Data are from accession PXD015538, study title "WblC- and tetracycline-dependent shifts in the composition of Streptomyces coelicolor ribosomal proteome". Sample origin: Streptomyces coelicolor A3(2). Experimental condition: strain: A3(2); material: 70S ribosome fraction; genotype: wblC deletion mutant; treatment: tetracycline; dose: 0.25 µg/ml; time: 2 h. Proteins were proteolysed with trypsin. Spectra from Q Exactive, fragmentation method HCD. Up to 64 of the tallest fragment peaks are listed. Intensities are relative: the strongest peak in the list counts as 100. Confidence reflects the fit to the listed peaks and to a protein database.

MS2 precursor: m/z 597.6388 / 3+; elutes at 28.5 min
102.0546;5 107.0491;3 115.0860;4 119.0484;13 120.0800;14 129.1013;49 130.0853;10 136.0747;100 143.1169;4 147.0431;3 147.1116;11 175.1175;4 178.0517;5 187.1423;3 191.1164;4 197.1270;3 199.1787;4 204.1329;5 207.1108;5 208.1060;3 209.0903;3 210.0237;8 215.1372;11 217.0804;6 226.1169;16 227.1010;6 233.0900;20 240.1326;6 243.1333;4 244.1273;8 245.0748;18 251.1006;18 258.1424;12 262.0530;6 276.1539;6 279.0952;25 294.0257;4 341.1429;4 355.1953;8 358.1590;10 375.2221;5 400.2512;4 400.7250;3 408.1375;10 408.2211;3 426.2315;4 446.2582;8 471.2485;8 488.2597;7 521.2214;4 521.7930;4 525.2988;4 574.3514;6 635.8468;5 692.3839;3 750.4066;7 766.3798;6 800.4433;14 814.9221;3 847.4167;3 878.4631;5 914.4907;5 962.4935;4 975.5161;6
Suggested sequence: YDELLDKNPEKAVEK [very strong]
Theoretical neutral mass: 1789.9098 Da; Precursor error: -8.5 ppm; Cleavages seen: 11 of 14; Precursor neutral mass: 1789.895 Da
What each peak is: 102.0546 [E immonium], 129.1013 [y1-H2O], 130.0853 [y1-NH3], 136.0747 [Y immonium], 147.1116 [y1], 209.0903 [int. PE-H2O], 215.1372 [int. EL-CO], 217.0804 [int. DE-CO], 227.1010 [int. PE], 243.1333 [int. EL], 244.1273 [int. DK], 245.0748 [int. DE], 251.1006 [a2], 258.1424 [y2-H2O], 276.1539 [y2], 279.0952 [b2], 341.1429 [int. NPE], 355.1953 [int. PEK], 358.1590 [int. DEL], 375.2221 [y3], 400.7250 [y7^2], 408.1375 [b3], 426.2315 [int. PEKA], 446.2582 [y4], 521.2214 [b4], 521.7930 [y9^2], 525.2988 [int. PEKAV], 574.3514 [y5], 635.8468 [y11^2], 692.3839 [y12^2], 800.4433 [y7], 914.4907 [y8]